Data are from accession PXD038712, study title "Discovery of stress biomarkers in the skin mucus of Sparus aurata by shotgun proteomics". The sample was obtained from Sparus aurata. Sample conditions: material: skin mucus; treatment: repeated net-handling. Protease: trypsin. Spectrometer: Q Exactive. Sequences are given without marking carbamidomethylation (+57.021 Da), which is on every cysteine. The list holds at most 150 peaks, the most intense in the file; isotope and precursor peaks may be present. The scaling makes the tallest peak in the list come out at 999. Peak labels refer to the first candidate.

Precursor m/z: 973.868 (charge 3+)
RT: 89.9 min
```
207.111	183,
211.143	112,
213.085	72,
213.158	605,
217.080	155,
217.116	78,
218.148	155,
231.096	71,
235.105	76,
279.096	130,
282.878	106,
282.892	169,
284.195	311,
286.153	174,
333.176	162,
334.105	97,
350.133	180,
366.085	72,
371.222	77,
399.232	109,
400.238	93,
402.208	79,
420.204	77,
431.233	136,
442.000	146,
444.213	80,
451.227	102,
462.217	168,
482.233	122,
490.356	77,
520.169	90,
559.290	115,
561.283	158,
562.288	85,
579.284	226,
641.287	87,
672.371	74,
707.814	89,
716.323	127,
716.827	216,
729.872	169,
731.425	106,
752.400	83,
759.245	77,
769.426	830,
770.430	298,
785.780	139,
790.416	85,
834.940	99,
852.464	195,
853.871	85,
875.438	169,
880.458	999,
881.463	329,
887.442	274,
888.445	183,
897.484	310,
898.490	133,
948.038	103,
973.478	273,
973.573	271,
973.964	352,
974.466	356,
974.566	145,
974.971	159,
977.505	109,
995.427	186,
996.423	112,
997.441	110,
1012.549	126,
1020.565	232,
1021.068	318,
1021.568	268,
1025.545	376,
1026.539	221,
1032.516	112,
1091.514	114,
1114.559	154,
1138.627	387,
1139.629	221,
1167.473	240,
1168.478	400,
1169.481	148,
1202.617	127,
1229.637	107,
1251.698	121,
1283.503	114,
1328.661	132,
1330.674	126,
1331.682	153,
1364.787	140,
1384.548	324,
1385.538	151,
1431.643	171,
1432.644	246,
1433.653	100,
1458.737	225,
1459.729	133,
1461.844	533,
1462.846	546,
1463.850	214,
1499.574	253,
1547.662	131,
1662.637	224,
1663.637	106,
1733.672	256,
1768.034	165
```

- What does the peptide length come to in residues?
  24 residues long.

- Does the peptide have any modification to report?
  None to report.

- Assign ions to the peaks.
  y3 431.233, y4 559.290, y5 672.371, y6 769.426, y7 897.484, y8 1025.545, y9 1138.627, y10 1251.698, y11 1364.787, y12 1461.844, y12^2 731.425, y17^2 1020.565, b3 399.232, b6 752.400, b7 880.458, b8 977.505, b10 1202.617, b11 1330.674, b12 1458.737, b12^2 729.872, b14^2 834.940, a7 852.464, QQPP internal 451.227, PQQQ internal 482.233, PQQQP internal 579.284, y6 M+1 770.430, b7 M+1 881.463, y7 M+1 898.490, y17^2 M+1 1021.068, y17^2 M+2 1021.568, y8 M+1 1026.539, y9 M+1 1139.629, b11 M+1 1331.682, b12 M+1 1459.729, y12 M+1 1462.846, y12 M+2 1463.850

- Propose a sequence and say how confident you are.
  ELRPQQQPPQQQPLLLQQPLQQQR
Certainty: 99%
Another precursor seems to contribute: LVAYDTDGDGDFDVEDAK (2+), giving b2 213.158, y2 218.148, b3 284.195, y3 333.176, y4 462.217, y5 561.283, b5 562.288, y9 995.427, y11 1167.473, b13 1384.548